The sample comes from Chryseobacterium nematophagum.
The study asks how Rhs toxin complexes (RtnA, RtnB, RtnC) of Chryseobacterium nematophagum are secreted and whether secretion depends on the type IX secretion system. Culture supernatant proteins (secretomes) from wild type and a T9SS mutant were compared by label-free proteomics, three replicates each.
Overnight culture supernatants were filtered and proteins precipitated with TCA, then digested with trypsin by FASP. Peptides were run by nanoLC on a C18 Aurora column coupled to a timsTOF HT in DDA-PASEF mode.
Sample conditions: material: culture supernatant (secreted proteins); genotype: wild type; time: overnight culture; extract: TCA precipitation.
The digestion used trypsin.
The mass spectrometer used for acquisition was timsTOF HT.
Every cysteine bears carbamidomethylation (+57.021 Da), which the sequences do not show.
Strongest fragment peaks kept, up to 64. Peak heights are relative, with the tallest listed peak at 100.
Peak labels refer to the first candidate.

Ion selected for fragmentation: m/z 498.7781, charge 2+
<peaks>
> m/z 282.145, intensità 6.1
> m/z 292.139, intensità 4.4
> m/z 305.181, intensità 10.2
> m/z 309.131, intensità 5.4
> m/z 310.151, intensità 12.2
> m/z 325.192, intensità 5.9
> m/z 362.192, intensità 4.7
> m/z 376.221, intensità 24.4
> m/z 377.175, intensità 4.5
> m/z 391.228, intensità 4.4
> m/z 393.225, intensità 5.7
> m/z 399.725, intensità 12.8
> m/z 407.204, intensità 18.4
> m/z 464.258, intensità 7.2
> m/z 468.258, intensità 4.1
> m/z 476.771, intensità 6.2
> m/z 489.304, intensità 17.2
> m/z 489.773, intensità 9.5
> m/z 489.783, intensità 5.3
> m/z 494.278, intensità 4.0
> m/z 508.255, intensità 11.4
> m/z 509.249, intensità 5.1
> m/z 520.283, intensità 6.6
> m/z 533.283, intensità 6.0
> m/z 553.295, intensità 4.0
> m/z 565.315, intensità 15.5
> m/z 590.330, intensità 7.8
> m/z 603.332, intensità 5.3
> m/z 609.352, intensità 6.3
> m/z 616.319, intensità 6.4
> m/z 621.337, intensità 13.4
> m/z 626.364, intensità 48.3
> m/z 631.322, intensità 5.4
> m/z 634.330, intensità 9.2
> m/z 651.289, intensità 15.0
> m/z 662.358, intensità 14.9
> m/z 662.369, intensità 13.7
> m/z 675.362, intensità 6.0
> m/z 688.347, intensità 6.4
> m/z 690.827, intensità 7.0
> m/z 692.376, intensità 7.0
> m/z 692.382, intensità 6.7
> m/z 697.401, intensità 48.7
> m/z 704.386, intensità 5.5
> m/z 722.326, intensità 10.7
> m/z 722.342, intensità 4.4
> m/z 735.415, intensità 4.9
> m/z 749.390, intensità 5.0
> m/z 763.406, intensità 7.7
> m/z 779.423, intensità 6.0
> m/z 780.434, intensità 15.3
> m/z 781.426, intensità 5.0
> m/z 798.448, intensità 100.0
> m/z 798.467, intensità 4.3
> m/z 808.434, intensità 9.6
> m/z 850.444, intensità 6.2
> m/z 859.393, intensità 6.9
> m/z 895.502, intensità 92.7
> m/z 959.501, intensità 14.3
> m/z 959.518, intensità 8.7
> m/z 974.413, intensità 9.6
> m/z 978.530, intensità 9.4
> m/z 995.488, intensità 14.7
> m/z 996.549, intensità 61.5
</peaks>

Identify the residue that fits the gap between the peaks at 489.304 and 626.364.
The match is histidine (H): gap 137.060, residue mass 137.059.

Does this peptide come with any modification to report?
None to report.

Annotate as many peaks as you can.
282.15 = b3-H2O, 292.14 = int TAH-H2O, 305.18 = y3, 310.15 = int TAH, 376.22 = y4, 393.23 = int AHIA, 399.73 = y8++, 407.20 = int PTAH, 489.30 = y5, 489.77 = prec-H2O++, 508.26 = b5, 603.33 = b6-H2O, 621.34 = b6, 626.36 = y6, 692.38 = b7, 697.40 = y7, 735.42 = a8, 763.41 = b8, 780.43 = y8-H2O, 781.43 = y8-NH3, 798.45 = y8, 850.44 = b9, 895.50 = y9, 996.55 = prec

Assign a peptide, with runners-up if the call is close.
#1 TPTAHIAASK - very high, 99%

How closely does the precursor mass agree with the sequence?
Referenced to the computed m/z of 498.7773, the error is +1.7 ppm.

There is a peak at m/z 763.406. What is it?
mz=763.406; ion=b8; description=the first 8 residues (TPTAHIAA), charge 1+

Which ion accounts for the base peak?
The peak at m/z 798.448 belongs to y8, i.e. the last 8 residues (TAHIAASK), charge 1+.

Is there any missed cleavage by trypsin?
None.